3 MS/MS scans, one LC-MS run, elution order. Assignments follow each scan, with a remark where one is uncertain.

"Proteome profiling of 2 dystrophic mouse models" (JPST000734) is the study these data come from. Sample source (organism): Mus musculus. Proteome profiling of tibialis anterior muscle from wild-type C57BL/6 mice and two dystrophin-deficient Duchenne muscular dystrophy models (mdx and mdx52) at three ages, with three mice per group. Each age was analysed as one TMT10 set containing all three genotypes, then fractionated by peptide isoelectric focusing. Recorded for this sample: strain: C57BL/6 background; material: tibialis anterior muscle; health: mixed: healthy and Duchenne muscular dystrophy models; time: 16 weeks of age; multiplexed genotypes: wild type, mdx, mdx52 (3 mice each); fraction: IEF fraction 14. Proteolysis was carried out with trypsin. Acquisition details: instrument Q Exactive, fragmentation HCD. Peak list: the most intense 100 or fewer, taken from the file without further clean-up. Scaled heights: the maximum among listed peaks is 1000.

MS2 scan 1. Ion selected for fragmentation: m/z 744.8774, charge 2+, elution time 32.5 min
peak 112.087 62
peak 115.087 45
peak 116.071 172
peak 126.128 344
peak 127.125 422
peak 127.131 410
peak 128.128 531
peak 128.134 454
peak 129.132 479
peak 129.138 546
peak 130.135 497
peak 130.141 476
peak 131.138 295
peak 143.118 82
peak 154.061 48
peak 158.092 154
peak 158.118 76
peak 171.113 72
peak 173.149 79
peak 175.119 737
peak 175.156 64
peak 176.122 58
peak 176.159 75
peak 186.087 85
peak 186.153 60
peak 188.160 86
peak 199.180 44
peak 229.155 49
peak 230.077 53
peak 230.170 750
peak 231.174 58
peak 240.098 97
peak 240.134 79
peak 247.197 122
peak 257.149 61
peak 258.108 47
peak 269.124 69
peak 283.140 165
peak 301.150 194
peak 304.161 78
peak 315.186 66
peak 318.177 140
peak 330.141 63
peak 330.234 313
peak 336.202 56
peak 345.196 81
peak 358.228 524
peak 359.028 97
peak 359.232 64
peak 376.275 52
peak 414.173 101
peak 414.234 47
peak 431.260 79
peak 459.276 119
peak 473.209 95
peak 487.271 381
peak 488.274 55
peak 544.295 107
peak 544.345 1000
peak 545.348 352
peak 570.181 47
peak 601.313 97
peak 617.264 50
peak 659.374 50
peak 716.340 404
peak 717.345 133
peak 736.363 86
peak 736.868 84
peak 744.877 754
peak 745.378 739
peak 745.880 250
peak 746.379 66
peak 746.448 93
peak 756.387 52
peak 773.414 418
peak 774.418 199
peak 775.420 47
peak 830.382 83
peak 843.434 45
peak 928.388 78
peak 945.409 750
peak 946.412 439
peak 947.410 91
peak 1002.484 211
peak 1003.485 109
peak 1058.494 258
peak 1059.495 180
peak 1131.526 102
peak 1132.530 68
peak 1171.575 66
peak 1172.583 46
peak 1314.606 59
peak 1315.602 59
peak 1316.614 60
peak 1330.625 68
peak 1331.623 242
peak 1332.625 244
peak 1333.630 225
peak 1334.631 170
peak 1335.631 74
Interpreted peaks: 112.087 -> immonium R-NH3, 126.128 -> reporter, 127.125 -> reporter, 127.131 -> reporter, 128.128 -> reporter, 128.134 -> reporter, 129.132 -> reporter, 129.138 -> reporter, 130.135 -> reporter, 130.141 -> reporter, 131.138 -> reporter, 158.092 -> y1-NH3, 175.119 -> y1, 176.122 -> y1 13C, 229.155 -> internal IE[+14.0157]-CO, 230.077 -> internal DN, 230.170 -> cleaved tag, 231.174 -> cleaved tag 13C, 257.149 -> internal IE[+14.0157], 301.150 -> y2-NH3, 318.177 -> y2, 330.234 -> a1, 358.228 -> b1, 359.232 -> b1 13C, 414.234 -> y3-NH3, 431.260 -> y3, 459.276 -> a2, 487.271 -> b2, 488.274 -> b2 13C, 544.295 -> b3, 544.345 -> y4, 545.348 -> y4 13C, 601.313 -> b4, 659.374 -> y5, 716.340 -> b5, 717.345 -> b5 13C, 736.363 -> p-NH3++, 736.868 -> p-NH3++ 13C, 744.877 -> p++, 745.378 -> p++ 13C, 745.880 -> p++ 13C2, 746.379 -> p++ 13C3, 756.387 -> y6-NH3, 773.414 -> y6, 774.418 -> y6 13C, 775.420 -> y6 13C2, 830.382 -> b6, 928.388 -> b7-NH3, 945.409 -> b7, 946.412 -> b7 13C, 947.410 -> b7 13C2, 1002.484 -> y9, 1003.485 -> y9 13C, 1058.494 -> b8, 1059.495 -> b8 13C, 1131.526 -> y10, 1132.530 -> y10 13C, 1171.575 -> b9, 1172.583 -> b9 13C
Peptide call: [+229.1629]-QEGGDNDLIE[+14.0157]R, probability 0.90

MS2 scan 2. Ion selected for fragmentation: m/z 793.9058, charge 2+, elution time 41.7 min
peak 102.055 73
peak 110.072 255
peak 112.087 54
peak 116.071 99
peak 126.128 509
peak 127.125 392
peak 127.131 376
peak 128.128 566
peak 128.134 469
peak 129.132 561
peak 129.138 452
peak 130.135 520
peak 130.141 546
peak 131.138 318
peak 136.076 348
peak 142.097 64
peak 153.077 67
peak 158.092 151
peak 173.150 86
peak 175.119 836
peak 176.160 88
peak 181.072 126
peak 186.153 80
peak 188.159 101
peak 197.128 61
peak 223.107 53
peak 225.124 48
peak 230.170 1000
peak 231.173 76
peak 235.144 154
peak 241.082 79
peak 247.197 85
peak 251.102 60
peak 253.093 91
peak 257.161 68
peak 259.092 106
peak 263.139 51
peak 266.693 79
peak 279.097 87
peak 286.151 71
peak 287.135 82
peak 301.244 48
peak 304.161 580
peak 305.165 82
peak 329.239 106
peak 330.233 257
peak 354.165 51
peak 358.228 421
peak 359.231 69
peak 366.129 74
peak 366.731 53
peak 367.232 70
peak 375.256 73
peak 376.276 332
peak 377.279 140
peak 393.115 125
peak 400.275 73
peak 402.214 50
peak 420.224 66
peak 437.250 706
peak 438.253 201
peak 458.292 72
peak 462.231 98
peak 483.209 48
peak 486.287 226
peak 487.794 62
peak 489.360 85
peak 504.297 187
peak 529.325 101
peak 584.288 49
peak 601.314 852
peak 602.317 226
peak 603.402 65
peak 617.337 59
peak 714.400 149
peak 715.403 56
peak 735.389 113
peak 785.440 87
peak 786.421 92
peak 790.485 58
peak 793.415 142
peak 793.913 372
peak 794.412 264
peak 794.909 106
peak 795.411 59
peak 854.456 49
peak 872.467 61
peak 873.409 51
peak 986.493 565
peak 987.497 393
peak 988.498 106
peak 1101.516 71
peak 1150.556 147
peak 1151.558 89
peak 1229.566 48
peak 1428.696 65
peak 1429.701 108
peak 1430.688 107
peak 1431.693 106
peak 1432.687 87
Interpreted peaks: 112.087 -> immonium R-NH3, 126.128 -> reporter, 127.125 -> reporter, 127.131 -> reporter, 128.128 -> reporter, 128.134 -> reporter, 129.132 -> reporter, 129.138 -> reporter, 130.135 -> reporter, 130.141 -> reporter, 131.138 -> reporter, 136.076 -> immonium Y, 158.092 -> y1-NH3, 175.119 -> y1, 223.107 -> internal SY-CO, 230.170 -> cleaved tag, 231.173 -> cleaved tag 13C, 235.144 -> internal YV-CO, 251.102 -> internal SY, 257.161 -> y2-NH3, 263.139 -> internal YV, 279.097 -> internal YD, 330.233 -> a1, 358.228 -> b1, 359.231 -> b1 13C, 366.129 -> internal SYD, 420.224 -> y3-NH3, 437.250 -> y3, 438.253 -> y3 13C, 458.292 -> a2, 486.287 -> b2, 584.288 -> b3-NH3, 601.314 -> b3, 602.317 -> b3 13C, 714.400 -> b4, 715.403 -> b4 13C, 785.440 -> b5, 854.456 -> b6-H2O, 872.467 -> b6, 873.409 -> y7, 986.493 -> y8, 987.497 -> y8 13C, 988.498 -> y8 13C2, 1101.516 -> y9, 1150.556 -> b8, 1151.558 -> b8 13C
Peptide call: [+229.1629]-QQN[+0.9840]LASYDYVR, probability 0.99

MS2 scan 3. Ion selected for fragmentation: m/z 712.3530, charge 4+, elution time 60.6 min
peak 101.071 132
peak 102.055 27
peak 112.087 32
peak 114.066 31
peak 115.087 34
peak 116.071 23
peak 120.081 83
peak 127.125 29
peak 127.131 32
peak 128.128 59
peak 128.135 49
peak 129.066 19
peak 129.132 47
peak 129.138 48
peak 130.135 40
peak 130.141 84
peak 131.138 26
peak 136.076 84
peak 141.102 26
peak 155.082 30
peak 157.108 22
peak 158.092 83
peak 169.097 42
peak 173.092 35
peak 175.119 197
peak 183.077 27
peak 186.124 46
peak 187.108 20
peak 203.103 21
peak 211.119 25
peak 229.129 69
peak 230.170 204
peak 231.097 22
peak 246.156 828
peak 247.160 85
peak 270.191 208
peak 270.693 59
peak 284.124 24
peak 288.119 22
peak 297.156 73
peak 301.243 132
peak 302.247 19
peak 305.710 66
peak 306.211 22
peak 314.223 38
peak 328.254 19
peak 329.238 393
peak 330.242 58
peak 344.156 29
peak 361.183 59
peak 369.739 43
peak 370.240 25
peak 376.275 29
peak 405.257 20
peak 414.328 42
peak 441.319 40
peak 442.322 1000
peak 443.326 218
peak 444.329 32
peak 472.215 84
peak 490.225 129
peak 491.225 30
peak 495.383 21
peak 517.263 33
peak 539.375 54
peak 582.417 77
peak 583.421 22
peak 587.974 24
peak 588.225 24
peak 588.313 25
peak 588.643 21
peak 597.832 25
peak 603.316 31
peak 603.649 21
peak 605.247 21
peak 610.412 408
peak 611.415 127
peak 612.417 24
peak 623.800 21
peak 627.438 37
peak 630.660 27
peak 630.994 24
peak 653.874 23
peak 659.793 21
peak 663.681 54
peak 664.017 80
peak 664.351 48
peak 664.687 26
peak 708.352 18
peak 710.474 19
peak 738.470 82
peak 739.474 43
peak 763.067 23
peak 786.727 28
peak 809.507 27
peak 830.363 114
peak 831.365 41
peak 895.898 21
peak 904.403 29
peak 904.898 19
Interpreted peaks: none
Peptide call: none found